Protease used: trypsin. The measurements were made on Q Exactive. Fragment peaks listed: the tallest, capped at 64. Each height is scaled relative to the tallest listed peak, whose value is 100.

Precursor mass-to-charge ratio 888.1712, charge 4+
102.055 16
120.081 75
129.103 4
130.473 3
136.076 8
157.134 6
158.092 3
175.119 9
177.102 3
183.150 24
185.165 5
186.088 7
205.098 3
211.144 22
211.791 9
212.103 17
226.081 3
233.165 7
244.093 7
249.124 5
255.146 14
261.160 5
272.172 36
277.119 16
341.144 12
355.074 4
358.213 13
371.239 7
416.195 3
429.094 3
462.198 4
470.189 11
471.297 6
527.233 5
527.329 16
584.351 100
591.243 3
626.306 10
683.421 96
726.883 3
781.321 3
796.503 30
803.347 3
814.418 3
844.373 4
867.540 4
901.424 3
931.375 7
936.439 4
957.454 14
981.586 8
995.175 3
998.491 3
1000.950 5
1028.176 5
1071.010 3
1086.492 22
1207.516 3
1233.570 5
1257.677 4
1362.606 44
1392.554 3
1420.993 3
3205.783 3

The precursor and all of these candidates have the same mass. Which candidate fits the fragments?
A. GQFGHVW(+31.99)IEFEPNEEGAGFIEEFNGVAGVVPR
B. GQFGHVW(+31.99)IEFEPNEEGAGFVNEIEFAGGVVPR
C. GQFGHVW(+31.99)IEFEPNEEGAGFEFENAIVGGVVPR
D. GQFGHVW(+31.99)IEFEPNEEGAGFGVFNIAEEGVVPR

The answer is C. Series b and y, matched ions: 12 for A, 13 for B, 18 for C and 12 for D.

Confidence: fairly high
Peaks accounted for: 175.119 y1+ | 272.172 y2+ | 371.239 y3+ | 527.329 y5+ | 584.351 y6+ | 683.421 y7+ | 796.503 y8+ | 867.540 y9+ | 981.586 y10+ | 1257.677 y12+ | 186.088 b2+ | 527.233 b5+ | 626.306 b6+ | 844.373 b7+ | 957.454 b8+ | 1086.492 b9+ | 1233.570 b10+ | 1362.606 b11+ | 255.146 y2-NH3+ | 158.092 a2+ | 177.102 internal-FG-CO | 205.098 internal-FG | 212.103 internal-PN | 226.081 internal-NE-H2O | 244.093 internal-NE | 249.124 internal-EF-CO | 277.119 internal-EF | 341.144 internal-EPN | 462.198 internal-FENA | 470.189 internal-EPNE | 102.055 imm E | 120.081 imm F